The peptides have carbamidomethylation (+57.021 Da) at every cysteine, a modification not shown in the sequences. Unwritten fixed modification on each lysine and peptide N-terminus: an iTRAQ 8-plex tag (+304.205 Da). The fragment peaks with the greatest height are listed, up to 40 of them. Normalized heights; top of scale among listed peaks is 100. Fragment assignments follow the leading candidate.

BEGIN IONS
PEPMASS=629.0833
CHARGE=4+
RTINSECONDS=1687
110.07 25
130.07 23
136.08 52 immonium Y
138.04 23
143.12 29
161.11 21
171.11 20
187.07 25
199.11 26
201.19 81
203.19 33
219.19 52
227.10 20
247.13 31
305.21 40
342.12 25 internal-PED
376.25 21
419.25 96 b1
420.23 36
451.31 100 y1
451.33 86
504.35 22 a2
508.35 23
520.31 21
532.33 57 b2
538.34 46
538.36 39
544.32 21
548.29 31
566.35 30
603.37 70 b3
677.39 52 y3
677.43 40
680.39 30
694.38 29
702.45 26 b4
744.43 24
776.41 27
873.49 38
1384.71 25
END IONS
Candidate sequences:
* NLAVPEDSSLLYETPEK (prob. 90%)
PTMs: only the fixed ones
Elemental formula: C98[13C]14H181N25[15N]2O37
Calculated mass: 2512.3522 Da
Precursor mass error: -19.1 ppm
Intensity explained: 33%
Cleavages seen: 6 of 16
Neutral mass: 2512.304 Da

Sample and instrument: The sample was taken from Arachis hypogaea. Sample details: run type: fraction series; material: shell; extract: high-pH reversed-phase peptide fraction; itraq channels: mixed treatment conditions. Digestion: trypsin. Instrument = TripleTOF 5600.